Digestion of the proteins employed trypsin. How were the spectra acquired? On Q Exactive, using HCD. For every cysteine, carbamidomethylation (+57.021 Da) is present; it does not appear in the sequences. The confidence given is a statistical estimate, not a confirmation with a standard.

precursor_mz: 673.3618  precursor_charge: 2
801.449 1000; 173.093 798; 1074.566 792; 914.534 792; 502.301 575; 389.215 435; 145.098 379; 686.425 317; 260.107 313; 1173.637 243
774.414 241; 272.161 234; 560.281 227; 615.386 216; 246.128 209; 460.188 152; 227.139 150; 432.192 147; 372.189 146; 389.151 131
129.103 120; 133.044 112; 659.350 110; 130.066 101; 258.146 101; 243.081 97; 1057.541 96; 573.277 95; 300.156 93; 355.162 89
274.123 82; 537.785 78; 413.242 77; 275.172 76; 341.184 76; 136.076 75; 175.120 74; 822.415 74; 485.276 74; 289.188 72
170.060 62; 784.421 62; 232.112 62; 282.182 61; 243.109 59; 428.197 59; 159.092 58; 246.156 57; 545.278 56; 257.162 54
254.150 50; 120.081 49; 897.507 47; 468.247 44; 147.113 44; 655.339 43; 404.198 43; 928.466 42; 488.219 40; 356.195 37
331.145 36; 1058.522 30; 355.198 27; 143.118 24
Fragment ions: 147.113 y_1, 275.172 y_2, 389.215 y_3, 502.301 y_4, 615.386 y_5, 686.425 y_6, 801.449 y_7, 914.534 y_8, 1074.566 y_9, 537.785 y_9^2, 1173.637 y_10, 173.093 b_2, 272.161 b_3, 432.192 b_4, 545.278 b_5, 129.103 y_1-H2O, 257.162 y_2-H2O, 258.146 y_2-NH3, 372.189 y_3-NH3, 485.276 y_4-NH3, 784.421 y_7-NH3, 897.507 y_8-NH3, 1057.541 y_9-NH3, 254.150 b_3-H2O, 145.098 a_2, 404.198 a_4, 232.112 internal VC-CO, 243.109 internal NQ, 246.128 internal CI-CO, 260.107 internal VC, 274.123 internal CI, 300.156 internal IDA, 331.145 internal AVC, 356.195 internal LNQ, 389.151 internal CID, 413.242 internal IDAI, 460.188 internal CIDA, 488.219 internal VCID, 133.044 imm. C(cam)
ID: TAVCIDAILNQK [0.99]
Error: +1.4 ppm
Cleavages seen: 10 of 11
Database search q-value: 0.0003
Neutral mass: 1344.709 Da